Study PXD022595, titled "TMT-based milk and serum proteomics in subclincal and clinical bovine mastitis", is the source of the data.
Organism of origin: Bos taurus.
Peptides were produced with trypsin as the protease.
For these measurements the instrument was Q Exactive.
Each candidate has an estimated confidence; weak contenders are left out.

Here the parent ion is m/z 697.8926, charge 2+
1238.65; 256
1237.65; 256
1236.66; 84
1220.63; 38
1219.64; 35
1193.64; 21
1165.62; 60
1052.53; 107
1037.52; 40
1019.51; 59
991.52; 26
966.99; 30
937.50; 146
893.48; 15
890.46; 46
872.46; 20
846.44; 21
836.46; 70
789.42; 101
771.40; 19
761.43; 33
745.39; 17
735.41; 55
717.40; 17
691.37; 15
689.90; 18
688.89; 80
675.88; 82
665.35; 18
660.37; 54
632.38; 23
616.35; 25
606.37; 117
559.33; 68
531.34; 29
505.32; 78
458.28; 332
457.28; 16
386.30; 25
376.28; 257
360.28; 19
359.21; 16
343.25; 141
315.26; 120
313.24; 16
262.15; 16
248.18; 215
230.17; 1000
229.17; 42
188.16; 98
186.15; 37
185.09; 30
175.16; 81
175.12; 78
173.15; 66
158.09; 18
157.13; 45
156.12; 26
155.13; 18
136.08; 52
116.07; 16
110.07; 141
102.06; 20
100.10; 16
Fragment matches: imm. E at 102.06, tag ion at 230.17, a1 at 315.26, b1 at 343.25, y1 at 376.28, b2 at 458.28, y2 at 505.32, a3 at 531.34, b3 at 559.33, y3 at 606.37, a4 at 632.38, b4 at 660.37, parent-H2O²⁺ at 688.89, y4-H2O at 717.40, y4 at 735.41, a5 at 761.43, b5-H2O at 771.40, b5 at 789.42, y5 at 836.46, b6-H2O at 872.46, b6 at 890.46, y6 at 937.50, a7 at 991.52, b7 at 1019.51, y7 at 1052.53
Proposed peptide: (tmt)-LDTTETEK(tmt) (secure)
Molecular formula: C54[13C]8H105N11[15N]2O22
Calculated monoisotopic mass: 1393.7706 Da
Precursor error: +0.0 ppm
Backbone bonds with an ion: 7 of 7
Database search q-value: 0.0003